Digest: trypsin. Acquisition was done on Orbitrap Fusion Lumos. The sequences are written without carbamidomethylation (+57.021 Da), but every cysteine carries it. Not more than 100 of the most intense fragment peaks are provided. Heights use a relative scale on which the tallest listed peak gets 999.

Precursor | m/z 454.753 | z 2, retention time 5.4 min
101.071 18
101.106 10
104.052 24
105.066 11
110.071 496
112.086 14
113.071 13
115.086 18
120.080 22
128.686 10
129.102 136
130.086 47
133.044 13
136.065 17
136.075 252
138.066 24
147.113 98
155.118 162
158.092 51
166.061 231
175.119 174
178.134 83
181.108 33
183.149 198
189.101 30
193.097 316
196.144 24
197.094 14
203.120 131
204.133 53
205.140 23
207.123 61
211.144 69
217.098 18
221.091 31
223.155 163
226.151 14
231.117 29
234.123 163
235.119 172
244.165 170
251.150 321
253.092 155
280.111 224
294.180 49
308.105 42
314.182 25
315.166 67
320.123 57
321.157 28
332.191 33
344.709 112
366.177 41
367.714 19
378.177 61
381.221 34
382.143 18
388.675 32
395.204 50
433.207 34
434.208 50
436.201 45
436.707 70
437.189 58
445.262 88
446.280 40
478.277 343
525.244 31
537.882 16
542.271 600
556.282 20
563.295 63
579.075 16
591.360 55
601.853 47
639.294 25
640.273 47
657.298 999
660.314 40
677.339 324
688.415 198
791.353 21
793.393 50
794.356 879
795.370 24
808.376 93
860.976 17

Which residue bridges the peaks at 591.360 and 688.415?
The gap equals 97.055 and corresponds to proline (P), which has a residue mass of 97.053.

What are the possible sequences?
GYPLPHPK
Conf.: 0.99

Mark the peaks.
y1 = 147.11 | y2 = 244.17 | y3 = 381.22 | y4 = 478.28 | y5 = 591.36 | y6 = 688.42 | y6²⁺ = 344.71 | b2 = 221.09 | y1-H2O = 129.10 | y1-NH3 = 130.09 | a2 = 193.10 | immonium K = 101.11 | immonium H = 110.07 | immonium Y = 136.08